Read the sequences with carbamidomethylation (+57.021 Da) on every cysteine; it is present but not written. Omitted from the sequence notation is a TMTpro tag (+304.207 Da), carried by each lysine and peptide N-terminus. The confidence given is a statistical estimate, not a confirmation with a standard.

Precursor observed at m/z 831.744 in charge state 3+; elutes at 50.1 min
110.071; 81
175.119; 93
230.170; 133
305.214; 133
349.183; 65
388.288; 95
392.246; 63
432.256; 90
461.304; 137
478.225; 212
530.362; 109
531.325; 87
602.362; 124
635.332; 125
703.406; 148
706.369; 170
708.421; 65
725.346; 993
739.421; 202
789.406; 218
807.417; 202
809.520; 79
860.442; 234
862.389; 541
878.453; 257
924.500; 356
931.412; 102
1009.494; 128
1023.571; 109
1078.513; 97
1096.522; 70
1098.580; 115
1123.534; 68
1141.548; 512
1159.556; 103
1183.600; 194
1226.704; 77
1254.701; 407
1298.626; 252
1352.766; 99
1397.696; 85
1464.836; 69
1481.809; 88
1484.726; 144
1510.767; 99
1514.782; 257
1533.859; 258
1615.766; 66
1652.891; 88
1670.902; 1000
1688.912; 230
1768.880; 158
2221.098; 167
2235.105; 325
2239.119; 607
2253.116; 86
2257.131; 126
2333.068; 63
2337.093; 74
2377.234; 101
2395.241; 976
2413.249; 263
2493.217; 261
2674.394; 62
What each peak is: 110.071: Imm-H, 175.119: y1, 305.214: tag ion, 392.246: a1, 432.256: y4, 531.325: y5, 602.362: y6, 635.332: b3, 706.369: b4, 739.421: y7, 789.406: b5-18, 807.417: b5, 860.442: b6-18, 878.453: b6, 924.500: y9, 1009.494: b7, 1023.571: y10, 1078.513: b8-18, 1096.522: b8, 1183.600: y11, 1298.626: y12, 1397.696: y13, 1484.726: y14, 1615.766: y15, 2493.217: precursor
Rank 1: DSQATAMSVDCVGQHAVLSGR (confidence 0.98)
Elemental formula: C95[13C]7H170N30[15N]2O36S2; Calculated monoisotopic mass: 2492.2072 Da; Share of listed intensity explained: 30%; Bond coverage: 15 of 20; Protein: WD repeat domain 59 (Wdr59, A0A8I6G9F8); Species: Rattus norvegicus; Precursor neutral mass: 2492.210 Da

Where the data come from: The sample analysed here came from Rattus norvegicus. Sample conditions: material: hippocampus; time: young adult (8 weeks old at start); tmt mix: ethanol gavage and water gavage rats; fraction: 17. Protein digestion was performed with trypsin. MS/MS acquired on Q Exactive HF.